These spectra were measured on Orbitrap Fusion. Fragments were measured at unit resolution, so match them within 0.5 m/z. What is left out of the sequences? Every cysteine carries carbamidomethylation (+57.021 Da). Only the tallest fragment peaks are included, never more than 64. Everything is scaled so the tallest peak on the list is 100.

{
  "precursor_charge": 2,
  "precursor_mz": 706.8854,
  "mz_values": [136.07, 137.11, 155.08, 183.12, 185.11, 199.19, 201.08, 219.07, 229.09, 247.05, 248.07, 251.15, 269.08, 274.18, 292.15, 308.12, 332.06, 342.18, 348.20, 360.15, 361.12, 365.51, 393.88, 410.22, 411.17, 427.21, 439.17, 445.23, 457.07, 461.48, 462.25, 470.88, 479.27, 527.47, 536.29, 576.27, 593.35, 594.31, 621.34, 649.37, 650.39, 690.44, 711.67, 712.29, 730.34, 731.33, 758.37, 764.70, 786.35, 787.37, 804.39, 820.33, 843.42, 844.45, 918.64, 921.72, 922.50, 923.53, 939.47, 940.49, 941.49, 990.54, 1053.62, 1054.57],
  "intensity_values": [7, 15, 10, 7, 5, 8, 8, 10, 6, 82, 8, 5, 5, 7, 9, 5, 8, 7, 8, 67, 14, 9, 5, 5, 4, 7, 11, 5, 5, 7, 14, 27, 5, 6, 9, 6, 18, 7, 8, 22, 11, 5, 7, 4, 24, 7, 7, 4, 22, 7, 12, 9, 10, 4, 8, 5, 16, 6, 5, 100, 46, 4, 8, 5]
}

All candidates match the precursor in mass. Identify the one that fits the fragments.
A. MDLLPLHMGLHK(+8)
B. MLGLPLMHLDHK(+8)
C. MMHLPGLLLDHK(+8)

Chosen: A (MDLLPLHMGLHK(+8)). Looking at matched b and y ions, we get 15 for A, 2 for B and 3 for C.

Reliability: 99%
Peak labels: y8 (940.49); b2 (247.05); b3 (360.15); y8 M+1 (941.49); y8(2+) (470.88); y6 (730.34); y5 (593.35); y8-H2O (922.50); y1-H2O (137.11); b3 M+1 (361.12); y4 (462.25); y1 (155.08); a2 (219.07); y7 (843.42); y2 (292.15); b7 (820.33); a3 (332.06); y9 (1053.62); y5 M+1 (594.31); y6 M+1 (731.33); b3-H2O (342.18); y2-H2O (274.18); b2-H2O (229.09); y9(2+) (527.47); y5-NH3 (576.27); y9 M+1 (1054.57); y7 M+1 (844.45); b9-H2O (990.54)